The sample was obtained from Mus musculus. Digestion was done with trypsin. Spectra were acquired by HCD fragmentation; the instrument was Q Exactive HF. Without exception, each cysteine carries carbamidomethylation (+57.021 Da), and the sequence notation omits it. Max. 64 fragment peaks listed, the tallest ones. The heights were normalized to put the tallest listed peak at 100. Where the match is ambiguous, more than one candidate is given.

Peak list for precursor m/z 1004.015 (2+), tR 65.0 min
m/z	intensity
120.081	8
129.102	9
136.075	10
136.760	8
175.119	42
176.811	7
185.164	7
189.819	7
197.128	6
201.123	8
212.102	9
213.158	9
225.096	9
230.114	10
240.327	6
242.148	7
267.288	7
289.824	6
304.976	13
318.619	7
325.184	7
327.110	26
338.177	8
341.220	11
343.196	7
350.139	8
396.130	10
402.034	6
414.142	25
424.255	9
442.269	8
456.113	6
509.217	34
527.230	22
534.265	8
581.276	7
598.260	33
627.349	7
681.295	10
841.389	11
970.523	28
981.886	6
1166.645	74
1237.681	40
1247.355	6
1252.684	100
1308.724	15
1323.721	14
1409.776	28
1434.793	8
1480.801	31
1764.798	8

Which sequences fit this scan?
(+42.01)-M(+15.99)HSLATAAPVPTALAQVDR, very strong

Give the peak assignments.
175.12 y1, 197.13 internal PV, 201.12 internal SL, 225.10 internal HS, 327.11 b2, 396.13 b3-H2O, 414.14 b3, 509.22 b4-H2O, 527.23 b4, 534.27 b5-CH4SO, 598.26 b5, 681.30 b6-H2O, 841.39 b8, 970.52 y9, 1166.65 y11, 1237.68 y12, 1308.72 y13, 1409.78 y14, 1480.80 y15

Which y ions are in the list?
y1, y9, y11, y12, y13, y14 and y15.